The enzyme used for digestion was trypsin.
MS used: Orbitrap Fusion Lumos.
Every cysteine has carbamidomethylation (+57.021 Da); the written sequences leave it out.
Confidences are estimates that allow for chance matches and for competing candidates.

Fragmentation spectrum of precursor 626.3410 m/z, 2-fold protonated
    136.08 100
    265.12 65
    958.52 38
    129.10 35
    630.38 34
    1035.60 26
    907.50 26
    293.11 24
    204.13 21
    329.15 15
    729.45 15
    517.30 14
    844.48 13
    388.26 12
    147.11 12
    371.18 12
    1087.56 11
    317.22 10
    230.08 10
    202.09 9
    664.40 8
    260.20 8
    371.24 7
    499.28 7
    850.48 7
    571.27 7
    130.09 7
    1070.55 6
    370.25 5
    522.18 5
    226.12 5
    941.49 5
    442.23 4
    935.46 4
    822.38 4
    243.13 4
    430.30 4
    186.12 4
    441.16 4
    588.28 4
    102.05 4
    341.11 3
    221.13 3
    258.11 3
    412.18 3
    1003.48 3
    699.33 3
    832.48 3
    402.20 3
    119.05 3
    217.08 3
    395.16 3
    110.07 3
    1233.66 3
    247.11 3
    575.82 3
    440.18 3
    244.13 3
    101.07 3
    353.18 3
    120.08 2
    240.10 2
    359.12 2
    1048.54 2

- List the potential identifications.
  TDKGWSFLLGK, 0.99

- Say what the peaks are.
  {"y1-H2O": 129.10, "y9": 1035.60, "y8": 907.50, "y2": 204.13, "y1": 147.11, "b10-H2O": 1087.56, "y3": 317.22, "y6": 664.40, "y7": 850.48, "y1-NH3": 130.09, "b8": 935.46, "b7": 822.38, "y4": 430.30, "y2-H2O": 186.12, "y7-H2O": 832.48, "b4": 402.20, "b2": 217.08, "y10(2+)": 575.82, "immonium F": 120.08, "b9": 1048.54}